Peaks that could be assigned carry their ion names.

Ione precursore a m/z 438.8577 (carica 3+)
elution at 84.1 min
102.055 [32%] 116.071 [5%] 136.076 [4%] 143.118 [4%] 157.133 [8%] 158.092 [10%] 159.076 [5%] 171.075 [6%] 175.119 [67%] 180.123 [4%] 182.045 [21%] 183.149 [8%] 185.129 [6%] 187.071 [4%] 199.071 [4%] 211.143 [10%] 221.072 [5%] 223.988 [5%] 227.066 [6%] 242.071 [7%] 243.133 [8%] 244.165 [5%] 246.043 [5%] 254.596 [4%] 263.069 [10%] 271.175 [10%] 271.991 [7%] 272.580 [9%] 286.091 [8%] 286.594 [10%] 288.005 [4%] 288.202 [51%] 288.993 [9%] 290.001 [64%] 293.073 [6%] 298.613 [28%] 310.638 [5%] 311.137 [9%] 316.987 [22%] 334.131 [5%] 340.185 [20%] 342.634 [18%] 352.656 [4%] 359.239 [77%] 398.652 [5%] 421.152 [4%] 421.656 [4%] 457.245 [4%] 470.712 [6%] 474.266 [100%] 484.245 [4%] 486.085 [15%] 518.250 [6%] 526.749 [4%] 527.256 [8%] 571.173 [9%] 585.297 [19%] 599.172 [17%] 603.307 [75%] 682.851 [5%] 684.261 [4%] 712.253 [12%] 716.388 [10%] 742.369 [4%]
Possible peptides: none found

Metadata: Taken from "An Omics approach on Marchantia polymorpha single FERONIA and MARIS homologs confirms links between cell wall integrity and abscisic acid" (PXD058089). The origin of the sample is Marchantia polymorpha. Sample details: run type: fraction series; material: thallus with rhizoids; pooled conditions: Tak-1, Tak-2, Mpfer-1, Mpmri-1; extract: strong cation exchange fractionation; fraction: SCX fraction 5. Digested with trypsin. The instrument was Q Exactive Plus, and the fragmentation method was HCD.